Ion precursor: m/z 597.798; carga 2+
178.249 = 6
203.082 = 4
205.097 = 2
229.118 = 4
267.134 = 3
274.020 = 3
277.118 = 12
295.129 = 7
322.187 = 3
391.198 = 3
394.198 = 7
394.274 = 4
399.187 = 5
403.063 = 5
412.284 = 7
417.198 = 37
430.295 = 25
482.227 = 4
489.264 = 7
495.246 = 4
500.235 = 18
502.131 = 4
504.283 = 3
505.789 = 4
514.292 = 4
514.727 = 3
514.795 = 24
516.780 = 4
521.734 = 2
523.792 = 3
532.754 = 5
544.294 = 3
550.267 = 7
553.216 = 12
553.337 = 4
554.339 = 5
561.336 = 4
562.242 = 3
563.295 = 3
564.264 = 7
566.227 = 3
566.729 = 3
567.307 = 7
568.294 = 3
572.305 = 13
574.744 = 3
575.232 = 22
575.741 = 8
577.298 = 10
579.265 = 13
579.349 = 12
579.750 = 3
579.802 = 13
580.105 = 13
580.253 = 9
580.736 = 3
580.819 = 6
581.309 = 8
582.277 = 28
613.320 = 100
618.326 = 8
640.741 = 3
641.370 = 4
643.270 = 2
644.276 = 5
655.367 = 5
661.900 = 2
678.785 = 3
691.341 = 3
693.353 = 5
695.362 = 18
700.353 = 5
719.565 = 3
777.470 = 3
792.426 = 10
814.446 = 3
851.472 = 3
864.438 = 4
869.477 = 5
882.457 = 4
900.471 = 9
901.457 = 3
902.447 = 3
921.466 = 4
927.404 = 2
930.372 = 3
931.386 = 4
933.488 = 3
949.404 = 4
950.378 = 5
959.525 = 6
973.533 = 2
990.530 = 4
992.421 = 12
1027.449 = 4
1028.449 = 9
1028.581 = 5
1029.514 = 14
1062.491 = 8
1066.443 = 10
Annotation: y2-H2O (277.118) | y2 (295.129) | y3 (394.198) | int(STVE) (417.198) | b5-H2O (482.227) | y4 (495.246) | b5 (500.235) | y5-H2O (564.264) | y5 (582.277) | b6 (613.320) | y6 (695.362) | b7 (700.353) | b9-H2O (882.457) | b9 (900.471) | b10 (1029.514)
Best candidate: AEADIISTVEF
Match confidence: 99%
Alternative assignments: n/a
Mods: none
Monoisotopic mass: 1193.5816 Da
Explained intensity: 36%
Bond coverage: 6 of 10
Measured neutral mass: 1193.581 Da

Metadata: organism=Homo sapiens. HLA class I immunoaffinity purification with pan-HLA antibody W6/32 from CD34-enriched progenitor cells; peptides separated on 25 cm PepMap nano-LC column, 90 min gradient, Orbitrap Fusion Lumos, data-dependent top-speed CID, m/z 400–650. Sample details: material: CD34-enriched hematopoietic progenitor cells from mobilized blood; clinical group: benign (no hematological malignancy); extract: HLA class I peptides (W6/32 immunoaffinity); method: nano-LC-MS/MS, Orbitrap Fusion Lumos, CID, positive. These peptides were analyzed without prior protease digestion. MS2 fragmentation method: CID.